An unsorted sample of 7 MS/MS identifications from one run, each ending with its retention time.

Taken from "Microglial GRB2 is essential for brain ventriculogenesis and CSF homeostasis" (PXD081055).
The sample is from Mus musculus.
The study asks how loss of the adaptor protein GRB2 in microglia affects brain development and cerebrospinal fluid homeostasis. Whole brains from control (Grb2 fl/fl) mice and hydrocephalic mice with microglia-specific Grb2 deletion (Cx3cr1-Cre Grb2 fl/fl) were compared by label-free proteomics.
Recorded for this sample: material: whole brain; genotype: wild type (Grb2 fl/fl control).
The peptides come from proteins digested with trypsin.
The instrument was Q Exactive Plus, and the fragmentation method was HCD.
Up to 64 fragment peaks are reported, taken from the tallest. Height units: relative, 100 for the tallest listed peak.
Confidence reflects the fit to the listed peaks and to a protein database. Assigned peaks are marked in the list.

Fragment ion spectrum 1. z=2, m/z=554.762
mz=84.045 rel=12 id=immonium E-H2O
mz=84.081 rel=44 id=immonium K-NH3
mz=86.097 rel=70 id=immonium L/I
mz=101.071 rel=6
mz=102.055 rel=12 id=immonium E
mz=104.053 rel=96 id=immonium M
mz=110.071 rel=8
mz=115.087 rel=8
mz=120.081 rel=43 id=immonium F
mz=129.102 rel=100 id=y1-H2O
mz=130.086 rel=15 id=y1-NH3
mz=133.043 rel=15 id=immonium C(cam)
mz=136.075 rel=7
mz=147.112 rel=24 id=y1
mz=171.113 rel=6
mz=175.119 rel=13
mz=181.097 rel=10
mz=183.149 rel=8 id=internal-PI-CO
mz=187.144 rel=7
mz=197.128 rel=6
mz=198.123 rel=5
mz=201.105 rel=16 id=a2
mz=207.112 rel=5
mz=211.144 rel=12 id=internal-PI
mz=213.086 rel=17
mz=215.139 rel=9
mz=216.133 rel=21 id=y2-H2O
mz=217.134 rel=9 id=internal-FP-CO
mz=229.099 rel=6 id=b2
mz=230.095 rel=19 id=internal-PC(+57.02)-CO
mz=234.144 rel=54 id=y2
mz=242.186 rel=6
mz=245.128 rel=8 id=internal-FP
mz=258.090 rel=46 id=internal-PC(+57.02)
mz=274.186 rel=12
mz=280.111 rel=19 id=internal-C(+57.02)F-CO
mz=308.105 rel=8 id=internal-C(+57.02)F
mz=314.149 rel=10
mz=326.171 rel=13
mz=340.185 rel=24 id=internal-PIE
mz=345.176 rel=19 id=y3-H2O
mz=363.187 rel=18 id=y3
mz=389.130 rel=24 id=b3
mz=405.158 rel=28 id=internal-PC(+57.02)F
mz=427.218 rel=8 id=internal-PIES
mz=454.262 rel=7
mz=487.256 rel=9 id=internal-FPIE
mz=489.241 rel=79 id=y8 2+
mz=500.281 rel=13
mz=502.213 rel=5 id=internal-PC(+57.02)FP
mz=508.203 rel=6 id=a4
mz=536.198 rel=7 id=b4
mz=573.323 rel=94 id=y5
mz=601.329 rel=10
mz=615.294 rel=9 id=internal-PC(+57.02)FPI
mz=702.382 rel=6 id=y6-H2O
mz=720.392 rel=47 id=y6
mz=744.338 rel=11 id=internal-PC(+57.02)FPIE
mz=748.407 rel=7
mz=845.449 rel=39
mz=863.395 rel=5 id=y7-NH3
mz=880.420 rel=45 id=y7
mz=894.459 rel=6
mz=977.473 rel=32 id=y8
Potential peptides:
#1 MPC(+57.02)FPIESK | 0.99
Elution time: 83.0 minutes

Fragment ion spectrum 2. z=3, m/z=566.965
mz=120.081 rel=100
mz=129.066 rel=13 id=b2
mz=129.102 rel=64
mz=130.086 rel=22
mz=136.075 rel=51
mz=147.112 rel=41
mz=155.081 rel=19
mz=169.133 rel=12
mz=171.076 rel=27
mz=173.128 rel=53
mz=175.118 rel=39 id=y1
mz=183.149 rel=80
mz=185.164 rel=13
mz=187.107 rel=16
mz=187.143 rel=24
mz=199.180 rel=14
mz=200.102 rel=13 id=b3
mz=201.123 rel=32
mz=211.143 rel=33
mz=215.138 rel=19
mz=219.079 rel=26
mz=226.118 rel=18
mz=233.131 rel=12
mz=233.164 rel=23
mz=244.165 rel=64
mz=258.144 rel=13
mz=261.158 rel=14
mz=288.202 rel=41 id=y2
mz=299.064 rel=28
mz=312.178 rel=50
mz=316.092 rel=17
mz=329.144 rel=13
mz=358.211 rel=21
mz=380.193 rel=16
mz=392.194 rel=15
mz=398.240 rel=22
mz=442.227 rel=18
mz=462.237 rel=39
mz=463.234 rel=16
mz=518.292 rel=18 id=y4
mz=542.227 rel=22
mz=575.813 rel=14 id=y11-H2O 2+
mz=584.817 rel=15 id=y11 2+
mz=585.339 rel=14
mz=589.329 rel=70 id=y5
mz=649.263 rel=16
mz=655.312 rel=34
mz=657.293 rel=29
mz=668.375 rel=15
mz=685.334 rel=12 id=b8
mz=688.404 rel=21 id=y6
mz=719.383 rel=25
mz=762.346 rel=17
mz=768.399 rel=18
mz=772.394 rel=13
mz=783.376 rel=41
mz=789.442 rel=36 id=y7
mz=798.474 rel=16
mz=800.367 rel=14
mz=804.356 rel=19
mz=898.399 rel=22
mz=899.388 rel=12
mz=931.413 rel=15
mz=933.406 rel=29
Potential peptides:
#1 GAAAM(+15.99)IPGPQTVATEIR | 0.99
Elution time: 95.5 minutes

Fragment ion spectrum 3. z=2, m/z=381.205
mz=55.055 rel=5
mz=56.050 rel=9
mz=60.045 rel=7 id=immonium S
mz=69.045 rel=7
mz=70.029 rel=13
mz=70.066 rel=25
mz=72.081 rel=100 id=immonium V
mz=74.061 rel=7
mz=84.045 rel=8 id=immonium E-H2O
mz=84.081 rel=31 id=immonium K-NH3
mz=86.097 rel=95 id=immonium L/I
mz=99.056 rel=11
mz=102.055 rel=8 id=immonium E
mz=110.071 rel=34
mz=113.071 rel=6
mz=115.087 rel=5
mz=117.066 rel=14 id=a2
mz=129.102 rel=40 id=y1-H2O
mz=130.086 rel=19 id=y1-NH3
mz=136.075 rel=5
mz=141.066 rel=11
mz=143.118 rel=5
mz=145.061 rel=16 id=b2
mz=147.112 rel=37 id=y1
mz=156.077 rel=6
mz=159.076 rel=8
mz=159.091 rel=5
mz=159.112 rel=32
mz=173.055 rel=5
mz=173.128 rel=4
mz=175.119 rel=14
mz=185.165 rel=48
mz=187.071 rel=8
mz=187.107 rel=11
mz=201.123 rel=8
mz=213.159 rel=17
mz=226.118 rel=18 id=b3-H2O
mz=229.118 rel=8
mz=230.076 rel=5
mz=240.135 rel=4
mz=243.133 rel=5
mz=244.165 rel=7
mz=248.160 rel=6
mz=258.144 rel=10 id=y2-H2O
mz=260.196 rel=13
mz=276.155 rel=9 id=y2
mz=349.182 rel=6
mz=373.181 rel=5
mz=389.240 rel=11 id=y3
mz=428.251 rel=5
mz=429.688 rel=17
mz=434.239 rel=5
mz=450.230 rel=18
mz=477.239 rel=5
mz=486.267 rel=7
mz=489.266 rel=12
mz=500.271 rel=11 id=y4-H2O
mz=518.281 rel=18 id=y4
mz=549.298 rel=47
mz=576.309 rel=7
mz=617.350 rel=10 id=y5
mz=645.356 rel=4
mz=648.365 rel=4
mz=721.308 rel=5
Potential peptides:
#1 GSVELEK | 0.99
Likely interfering peptide: LVVTSSR, charge 2, m/z 381.23; its peaks: 175.12 -> y1, 213.16 -> b2, 349.18 -> y3, 450.23 -> y4, 549.30 -> y5, 648.37 -> y6
Elution time: 25.1 minutes

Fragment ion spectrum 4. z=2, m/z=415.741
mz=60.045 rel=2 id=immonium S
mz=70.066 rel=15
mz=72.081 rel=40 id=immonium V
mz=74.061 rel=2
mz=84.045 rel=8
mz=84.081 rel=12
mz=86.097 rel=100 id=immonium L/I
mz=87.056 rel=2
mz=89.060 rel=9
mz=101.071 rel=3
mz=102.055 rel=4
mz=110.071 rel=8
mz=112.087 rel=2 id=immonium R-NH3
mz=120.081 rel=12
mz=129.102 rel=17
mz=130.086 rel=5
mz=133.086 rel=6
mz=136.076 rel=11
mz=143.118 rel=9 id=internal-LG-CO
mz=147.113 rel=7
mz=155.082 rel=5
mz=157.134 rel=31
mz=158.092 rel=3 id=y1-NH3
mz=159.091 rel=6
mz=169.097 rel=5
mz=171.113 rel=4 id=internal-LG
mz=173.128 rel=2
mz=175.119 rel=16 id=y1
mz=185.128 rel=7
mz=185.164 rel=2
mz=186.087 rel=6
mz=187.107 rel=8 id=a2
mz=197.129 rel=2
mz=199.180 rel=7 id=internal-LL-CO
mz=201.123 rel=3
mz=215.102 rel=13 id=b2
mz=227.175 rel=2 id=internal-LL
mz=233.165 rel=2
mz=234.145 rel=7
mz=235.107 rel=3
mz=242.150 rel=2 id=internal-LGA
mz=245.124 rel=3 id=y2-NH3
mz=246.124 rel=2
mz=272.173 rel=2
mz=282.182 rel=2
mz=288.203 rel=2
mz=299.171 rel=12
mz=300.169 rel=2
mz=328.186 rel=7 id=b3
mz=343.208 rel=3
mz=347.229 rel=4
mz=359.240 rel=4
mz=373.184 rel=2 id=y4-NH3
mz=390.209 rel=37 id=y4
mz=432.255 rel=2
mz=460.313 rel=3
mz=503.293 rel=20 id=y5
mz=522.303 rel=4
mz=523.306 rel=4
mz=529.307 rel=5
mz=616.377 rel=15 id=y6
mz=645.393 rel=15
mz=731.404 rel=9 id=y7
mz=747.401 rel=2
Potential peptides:
#1 VDLLGASR | 0.99
Elution time: 55.7 minutes

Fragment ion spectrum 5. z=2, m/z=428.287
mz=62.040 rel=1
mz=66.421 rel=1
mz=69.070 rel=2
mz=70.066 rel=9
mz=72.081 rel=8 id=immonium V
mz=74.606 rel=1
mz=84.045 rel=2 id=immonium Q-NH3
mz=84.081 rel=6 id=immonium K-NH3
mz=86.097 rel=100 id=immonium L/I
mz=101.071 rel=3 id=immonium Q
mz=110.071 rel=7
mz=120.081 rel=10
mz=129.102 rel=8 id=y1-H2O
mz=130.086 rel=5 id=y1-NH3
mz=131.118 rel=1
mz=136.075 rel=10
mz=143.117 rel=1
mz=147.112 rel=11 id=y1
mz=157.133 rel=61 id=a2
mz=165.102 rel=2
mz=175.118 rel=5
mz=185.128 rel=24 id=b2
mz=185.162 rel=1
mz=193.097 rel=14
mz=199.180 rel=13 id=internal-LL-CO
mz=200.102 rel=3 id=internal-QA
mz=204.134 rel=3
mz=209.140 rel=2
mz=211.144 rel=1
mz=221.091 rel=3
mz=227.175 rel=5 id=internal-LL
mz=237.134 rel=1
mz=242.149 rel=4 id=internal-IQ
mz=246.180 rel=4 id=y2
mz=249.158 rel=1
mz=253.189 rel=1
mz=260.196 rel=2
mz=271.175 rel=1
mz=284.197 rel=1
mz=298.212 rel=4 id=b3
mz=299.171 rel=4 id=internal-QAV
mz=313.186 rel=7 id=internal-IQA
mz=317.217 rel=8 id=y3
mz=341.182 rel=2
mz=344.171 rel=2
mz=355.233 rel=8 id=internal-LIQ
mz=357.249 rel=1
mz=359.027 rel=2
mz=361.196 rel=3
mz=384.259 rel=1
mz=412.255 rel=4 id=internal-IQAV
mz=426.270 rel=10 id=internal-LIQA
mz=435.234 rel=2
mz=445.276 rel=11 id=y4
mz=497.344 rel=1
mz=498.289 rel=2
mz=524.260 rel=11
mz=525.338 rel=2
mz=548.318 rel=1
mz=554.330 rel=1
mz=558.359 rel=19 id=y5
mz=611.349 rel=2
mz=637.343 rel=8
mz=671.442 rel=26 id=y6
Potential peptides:
#1 ALLIQAVK | 0.99
Elution time: 75.1 minutes

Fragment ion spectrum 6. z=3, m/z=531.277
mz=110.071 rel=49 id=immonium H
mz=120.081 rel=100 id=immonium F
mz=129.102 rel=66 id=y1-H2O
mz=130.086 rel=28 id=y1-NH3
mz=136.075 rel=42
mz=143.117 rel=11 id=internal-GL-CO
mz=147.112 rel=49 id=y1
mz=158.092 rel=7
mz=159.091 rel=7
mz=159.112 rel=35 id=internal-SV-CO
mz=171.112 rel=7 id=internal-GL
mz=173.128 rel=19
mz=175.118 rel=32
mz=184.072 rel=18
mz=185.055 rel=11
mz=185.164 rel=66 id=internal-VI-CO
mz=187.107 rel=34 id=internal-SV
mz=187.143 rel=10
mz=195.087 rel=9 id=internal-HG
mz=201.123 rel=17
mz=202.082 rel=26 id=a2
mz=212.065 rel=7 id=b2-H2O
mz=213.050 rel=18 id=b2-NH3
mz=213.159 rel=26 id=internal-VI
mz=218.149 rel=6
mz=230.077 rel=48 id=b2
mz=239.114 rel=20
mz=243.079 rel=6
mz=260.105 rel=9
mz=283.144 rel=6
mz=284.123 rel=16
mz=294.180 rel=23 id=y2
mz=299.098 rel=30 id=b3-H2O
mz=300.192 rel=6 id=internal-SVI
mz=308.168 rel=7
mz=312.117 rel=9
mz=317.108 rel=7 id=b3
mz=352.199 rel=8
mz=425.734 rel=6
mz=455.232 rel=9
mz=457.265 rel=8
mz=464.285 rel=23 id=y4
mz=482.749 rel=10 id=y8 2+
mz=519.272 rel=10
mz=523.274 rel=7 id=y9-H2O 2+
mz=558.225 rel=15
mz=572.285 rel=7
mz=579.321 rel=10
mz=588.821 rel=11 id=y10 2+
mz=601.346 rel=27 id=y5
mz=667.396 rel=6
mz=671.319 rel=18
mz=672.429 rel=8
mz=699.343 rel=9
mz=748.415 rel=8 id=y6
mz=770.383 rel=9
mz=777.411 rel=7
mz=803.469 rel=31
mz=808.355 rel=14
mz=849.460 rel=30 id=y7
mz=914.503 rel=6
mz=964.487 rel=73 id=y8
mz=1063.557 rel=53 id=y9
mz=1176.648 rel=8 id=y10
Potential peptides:
#1 NDSVIVDTFHGLFK | 0.99
Elution time: 136.1 minutes

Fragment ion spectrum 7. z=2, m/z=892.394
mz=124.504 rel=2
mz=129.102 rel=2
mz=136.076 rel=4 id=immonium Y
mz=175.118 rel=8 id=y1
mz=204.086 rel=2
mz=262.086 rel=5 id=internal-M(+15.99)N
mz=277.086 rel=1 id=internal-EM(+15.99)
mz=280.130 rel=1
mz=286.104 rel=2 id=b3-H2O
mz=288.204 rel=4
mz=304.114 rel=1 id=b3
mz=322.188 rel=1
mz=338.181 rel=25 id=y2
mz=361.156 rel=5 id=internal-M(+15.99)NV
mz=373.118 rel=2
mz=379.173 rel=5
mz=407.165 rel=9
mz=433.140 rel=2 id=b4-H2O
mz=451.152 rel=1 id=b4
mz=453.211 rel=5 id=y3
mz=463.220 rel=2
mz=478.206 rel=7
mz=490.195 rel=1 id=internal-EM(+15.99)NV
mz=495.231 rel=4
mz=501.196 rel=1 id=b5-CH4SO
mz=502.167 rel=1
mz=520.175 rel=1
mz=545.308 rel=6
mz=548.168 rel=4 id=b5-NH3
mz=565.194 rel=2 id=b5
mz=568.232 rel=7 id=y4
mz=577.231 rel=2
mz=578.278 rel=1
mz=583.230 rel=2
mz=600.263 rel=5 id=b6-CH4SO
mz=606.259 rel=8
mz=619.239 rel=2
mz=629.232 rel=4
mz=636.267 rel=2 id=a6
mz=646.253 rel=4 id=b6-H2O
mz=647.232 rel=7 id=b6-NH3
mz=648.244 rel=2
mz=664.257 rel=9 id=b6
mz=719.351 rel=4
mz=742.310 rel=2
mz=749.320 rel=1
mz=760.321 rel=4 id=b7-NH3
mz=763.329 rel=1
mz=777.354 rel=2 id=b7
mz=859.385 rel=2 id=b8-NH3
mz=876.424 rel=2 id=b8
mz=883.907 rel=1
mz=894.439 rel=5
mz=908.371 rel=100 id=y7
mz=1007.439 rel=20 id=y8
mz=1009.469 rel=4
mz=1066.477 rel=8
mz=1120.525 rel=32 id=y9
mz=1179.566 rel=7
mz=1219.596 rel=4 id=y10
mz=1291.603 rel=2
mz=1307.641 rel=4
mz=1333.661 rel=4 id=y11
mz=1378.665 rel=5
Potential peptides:
#1 SSEM(+15.99)NVLVPQDDDYR | 0.99
Elution time: 63.5 minutes